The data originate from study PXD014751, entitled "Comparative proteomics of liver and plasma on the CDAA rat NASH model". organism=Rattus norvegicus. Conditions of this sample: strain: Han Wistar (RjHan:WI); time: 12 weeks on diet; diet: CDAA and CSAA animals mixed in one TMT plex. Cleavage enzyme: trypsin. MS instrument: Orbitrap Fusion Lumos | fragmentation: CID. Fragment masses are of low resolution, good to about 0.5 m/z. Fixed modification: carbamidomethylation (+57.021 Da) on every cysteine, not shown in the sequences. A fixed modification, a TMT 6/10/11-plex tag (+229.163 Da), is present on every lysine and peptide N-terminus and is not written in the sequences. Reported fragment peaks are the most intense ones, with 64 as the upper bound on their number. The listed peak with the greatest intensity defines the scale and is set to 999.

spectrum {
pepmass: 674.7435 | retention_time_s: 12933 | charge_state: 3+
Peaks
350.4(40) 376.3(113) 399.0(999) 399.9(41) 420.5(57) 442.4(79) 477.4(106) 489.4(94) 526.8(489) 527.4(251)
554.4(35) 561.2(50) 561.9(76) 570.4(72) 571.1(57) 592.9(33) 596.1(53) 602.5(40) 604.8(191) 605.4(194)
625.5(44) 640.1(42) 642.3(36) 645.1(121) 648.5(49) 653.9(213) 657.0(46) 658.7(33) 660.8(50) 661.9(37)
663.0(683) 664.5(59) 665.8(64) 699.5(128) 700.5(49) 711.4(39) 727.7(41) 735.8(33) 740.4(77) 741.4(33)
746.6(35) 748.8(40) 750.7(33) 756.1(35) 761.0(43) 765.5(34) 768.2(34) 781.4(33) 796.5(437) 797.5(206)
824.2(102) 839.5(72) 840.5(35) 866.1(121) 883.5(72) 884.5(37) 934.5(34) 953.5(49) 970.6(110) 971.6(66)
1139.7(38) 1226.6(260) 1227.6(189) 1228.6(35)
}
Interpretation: NPLWVNVSSPPLLK
Conf.: confident
PTMs: only the fixed ones | Chemical formula: C90[13C]8H158N20[15N]2O23 | Theoretical neutral mass: 2021.2079 Da | Precursor mass error: +0.4 ppm | Matched intensity: 61% | Backbone bonds with an ion: 11 of 13 | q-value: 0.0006 | Protein: Aldo-keto reductase family 1 member D1 (Akr1d1, P31210) | Species: Rattus norvegicus | Precursor neutral mass: 2021.209 Da
Matched peaks:
y(5)^2+: 399.0
b(7)^2+: 526.8
y(5): 796.5
b(9): 1226.6
b(10)-H2O^2+ or b(10)-NH3^2+: 653.9
y(5) 13C: 797.5
b(9)-H2O^2+: 604.8
b(9) 13C: 1227.6
y(4): 699.5
y(1): 376.3
y(7): 970.6
b(6)^2+ or y(7)-NH3^2+: 477.4
b(13)^2+: 824.2
y(2): 489.4
b(4): 740.4
b(5): 839.5
b(8)^2+: 570.4
y(6): 883.5
y(7) 13C: 971.6
y(4) 13C: 700.5
b(6): 953.5
y(3): 602.5
b(8): 1139.7
y(6) 13C: 884.5
b(3): 554.4
b(5) 13C: 840.5
b(4) 13C: 741.4